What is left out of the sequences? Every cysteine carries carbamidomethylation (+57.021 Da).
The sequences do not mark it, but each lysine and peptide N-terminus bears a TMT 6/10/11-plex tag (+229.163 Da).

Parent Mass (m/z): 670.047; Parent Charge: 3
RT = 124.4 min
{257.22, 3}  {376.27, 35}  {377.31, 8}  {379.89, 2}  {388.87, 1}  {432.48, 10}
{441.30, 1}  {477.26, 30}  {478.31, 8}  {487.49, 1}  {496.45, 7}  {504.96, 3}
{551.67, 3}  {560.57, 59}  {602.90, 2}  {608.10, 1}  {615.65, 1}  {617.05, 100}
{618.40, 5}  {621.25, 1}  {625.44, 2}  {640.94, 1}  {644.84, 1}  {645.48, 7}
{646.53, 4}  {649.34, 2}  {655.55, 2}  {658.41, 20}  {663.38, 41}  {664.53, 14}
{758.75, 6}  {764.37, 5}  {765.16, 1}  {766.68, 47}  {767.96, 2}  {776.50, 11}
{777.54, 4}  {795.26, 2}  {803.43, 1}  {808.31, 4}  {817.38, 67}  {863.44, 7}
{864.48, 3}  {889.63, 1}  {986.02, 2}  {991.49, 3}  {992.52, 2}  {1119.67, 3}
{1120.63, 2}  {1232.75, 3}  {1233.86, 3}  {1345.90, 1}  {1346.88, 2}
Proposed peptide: AQGYDVQQLIWTK, 0.99
Chemical formula: C87[13C]8H148N20[15N]2O25
Matched intensity: 86%
Cleavages seen: 9 of 12
From protein: Membrane protein (PAPYR_5999, A0ABQ8ULF5)
Residues: 250-262
Residues whose order the peaks leave open: A1-Y4
Ions assigned: 376.27 y_1, 477.26 y_2, 663.38 y_3, 776.50 y_4, 649.34 b_4, 764.37 b_5, 863.44 b_6, 432.48 b_6^2, 991.49 b_7, 496.45 b_7^2, 1119.67 b_8, 560.57 b_8^2, 1232.75 b_9, 617.05 b_9^2, 766.68 b_11^2, 817.38 b_12^2, 645.48 y_3-18, 377.31 y_1 M+1, 478.31 y_2 M+1, 646.53 y_3-18 M+1, 664.53 y_3 M+1, 777.54 y_4 M+1, 864.48 b_6 M+1, 1120.63 b_8 M+1, 1233.86 b_9 M+1

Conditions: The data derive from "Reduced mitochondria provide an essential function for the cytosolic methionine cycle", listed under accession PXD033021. This sample is of Paratrimastix pyriformis origin. Recorded for this sample: material: cells; tmt channels: differential centrifugation subcellular fractions (LOPIT). For digestion, trypsin was used. Recorded with CID fragmentation (instrument: Orbitrap Fusion). MS2 resolution: low (0.5 m/z tolerance).